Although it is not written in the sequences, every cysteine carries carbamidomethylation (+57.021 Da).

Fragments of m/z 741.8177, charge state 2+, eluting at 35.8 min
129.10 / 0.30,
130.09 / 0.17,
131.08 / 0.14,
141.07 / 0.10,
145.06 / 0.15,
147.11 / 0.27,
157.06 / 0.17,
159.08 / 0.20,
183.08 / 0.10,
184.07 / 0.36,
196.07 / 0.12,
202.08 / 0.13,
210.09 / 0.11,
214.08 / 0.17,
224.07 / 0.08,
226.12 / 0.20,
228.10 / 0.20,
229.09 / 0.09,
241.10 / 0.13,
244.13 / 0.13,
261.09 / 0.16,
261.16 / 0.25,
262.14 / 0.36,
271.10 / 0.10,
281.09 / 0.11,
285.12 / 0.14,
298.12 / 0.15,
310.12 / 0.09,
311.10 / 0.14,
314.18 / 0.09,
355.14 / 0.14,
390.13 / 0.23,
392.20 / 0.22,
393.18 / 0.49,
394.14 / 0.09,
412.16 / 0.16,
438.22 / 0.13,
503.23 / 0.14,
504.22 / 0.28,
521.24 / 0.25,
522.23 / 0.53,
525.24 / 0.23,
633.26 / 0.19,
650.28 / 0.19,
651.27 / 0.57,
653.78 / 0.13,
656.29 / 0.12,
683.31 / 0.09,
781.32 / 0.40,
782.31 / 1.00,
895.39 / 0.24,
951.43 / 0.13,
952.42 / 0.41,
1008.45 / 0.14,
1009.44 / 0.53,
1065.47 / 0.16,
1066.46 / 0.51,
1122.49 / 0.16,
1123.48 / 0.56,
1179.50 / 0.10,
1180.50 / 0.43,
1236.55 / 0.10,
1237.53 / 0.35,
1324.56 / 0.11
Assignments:
* 147.11 = y1
* 262.14 = y2
* 393.18 = y3
* 522.23 = y4
* 651.27 = y5
* 782.31 = y6
* 895.39 = y7
* 952.42 = y8
* 1009.44 = y9
* 1066.46 = y10
* 1123.48 = y11
* 1180.50 = y12
* 1237.53 = y13
* 1324.56 = y14
* 159.08 = b2
* 129.10 = y1-H2O
* 130.09 = y1-NH3
* 244.13 = y2-H2O
* 504.22 = y4-H2O
* 633.26 = y5-H2O
* 653.78 = y14-H2O²⁺
* 141.07 = b2-H2O
* 228.10 = b3-H2O
* 285.12 = b4-H2O
* 683.31 = b10-H2O
* 131.08 = a2
* 145.06 = internal-SG
* 184.07 = internal-SGG-H2O
* 202.08 = internal-SGG
* 229.09 = internal-GGGG
* 261.09 = internal-ME
* 390.13 = internal-MEE
Interpretation: ASSGGGGGGLMEEMN(deam)K (confident, 99%)
Molecular formula: C57H95N17O25S2; Explained intensity: 66%; Bond coverage: 14 of 15; Taxon: Homo sapiens; Order not fixed by the main ion series: A1-S2

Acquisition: The specimen is from Homo sapiens. The peptides come from proteins digested with trypsin. Fragmented using HCD.